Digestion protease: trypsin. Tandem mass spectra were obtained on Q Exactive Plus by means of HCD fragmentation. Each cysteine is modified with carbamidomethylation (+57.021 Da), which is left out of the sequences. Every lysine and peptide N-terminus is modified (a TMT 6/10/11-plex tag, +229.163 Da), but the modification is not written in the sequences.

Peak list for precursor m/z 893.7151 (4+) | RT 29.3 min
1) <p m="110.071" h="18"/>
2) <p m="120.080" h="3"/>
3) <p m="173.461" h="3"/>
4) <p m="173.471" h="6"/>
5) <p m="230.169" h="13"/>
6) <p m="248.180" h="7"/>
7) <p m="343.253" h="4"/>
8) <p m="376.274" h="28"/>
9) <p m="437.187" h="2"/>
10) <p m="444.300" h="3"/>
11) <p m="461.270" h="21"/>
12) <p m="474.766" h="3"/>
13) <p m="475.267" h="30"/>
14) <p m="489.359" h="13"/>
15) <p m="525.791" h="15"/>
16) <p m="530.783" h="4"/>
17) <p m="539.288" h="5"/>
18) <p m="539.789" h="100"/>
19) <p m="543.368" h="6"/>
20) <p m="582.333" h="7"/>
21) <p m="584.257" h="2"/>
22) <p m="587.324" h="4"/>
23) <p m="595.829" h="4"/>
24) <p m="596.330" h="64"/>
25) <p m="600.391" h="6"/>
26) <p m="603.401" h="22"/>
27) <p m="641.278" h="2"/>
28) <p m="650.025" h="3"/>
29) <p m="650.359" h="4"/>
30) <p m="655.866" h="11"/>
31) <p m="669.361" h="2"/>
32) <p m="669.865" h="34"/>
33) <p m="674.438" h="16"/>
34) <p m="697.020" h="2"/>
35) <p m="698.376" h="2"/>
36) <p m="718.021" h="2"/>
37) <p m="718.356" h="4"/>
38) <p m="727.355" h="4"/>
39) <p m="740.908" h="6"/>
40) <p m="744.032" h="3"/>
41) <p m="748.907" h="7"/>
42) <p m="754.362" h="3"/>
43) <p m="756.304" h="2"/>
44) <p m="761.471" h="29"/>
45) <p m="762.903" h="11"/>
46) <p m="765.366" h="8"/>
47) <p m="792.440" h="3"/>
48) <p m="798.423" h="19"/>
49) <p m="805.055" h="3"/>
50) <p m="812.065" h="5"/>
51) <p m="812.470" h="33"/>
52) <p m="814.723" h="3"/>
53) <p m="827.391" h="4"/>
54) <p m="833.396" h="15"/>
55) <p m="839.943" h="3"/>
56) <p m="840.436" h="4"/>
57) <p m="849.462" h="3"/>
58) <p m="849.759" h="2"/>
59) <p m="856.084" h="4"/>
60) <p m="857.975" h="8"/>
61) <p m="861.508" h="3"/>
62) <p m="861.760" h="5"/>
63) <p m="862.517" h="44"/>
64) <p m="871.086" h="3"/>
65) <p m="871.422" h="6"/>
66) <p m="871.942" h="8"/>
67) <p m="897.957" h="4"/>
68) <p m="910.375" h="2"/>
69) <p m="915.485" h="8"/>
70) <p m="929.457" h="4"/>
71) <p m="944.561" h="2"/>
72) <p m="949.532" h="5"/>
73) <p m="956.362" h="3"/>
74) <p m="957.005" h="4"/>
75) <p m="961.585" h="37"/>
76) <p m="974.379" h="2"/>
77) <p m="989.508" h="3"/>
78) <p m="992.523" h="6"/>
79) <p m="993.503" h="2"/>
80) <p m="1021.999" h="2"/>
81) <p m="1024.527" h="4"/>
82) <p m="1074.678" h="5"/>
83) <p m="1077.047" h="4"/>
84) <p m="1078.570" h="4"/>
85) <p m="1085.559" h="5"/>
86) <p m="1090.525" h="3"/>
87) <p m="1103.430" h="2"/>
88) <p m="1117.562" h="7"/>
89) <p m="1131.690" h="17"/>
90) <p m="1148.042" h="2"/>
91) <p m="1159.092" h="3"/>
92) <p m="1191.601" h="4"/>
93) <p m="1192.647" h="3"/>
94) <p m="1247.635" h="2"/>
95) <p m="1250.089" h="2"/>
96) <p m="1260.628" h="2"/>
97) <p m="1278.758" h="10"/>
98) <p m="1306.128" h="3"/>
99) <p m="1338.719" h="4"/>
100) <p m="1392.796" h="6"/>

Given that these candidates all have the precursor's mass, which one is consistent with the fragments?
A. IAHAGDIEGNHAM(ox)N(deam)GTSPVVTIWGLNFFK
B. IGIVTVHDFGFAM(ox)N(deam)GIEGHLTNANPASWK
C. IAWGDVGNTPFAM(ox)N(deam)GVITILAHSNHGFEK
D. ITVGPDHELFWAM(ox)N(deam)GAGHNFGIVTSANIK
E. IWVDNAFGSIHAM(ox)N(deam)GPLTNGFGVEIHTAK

Candidate D.

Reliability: near certain, 99%
Assignments:
immonium H 110.071
immonium F 120.080
whole tag 230.169
b1 343.253
y1 376.274
b2 444.300
b7(2+) 475.267
y2 489.359
b8-H2O(2+) 530.783
b8(2+) 539.789
b3 543.368
b9-H2O(2+) 587.324
b9(2+) 596.330
b4 600.391
y3 603.401
b10(2+) 669.865
y4 674.438
b18(3+) 727.355
y5 761.471
b11(2+) 762.903
b19(3+) 765.366
b12(2+) 798.423
b6 812.470
b21(3+) 833.396
y15-NH3(2+) 849.462
y15(2+) 857.975
y6 862.517
b22(3+) 871.086
b22(3+) M+1 871.422
b13(2+) 871.942
y16(2+) 915.485
b14(2+) 929.457
y7-NH3 944.561
b7 949.532
y7 961.585
y18-CH4SO(2+) 992.523
b17(2+) 1021.999
y18(2+) 1024.527
y8 1074.678
b8 1078.570
y19-CH4SO(2+) 1085.559
b18(2+) 1090.525
y19(2+) 1117.562
y9 1131.690
y21(2+) 1247.635
y10 1278.758
b22(2+) 1306.128
b10 1338.719
y11 1392.796